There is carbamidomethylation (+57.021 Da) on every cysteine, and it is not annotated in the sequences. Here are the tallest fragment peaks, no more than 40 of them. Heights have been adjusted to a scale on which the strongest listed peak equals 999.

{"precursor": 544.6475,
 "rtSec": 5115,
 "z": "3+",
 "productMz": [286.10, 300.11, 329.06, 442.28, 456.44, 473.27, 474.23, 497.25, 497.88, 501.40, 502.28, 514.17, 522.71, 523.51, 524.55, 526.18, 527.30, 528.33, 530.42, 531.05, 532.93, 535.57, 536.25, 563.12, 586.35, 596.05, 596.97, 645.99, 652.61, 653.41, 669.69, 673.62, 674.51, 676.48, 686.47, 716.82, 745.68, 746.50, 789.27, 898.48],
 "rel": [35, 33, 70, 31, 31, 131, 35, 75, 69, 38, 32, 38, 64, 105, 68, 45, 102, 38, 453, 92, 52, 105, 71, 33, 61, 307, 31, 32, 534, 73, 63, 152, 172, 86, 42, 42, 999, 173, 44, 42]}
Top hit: [Carbamyl]-VWIYRGEVLPTKK [0.80]
Neutral mass: 1630.921 Da
Fragment ions:
  745.68 y12^2
  652.61 y11^2
  596.05 y10^2
  473.27 y4
  523.51 b8^2
  329.06 b2
  586.35 y5
  442.28 b3

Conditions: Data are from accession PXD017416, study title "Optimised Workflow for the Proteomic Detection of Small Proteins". This one is from Bacillus subtilis subsp. subtilis str. 168. Recorded for this sample: strain: 168 trp+; material: cells; extract: Lys-C digest; method: LTQ Orbitrap Elite, CID. Fragmentation | CID. Fragments were measured at unit resolution, so match them within 0.5 m/z.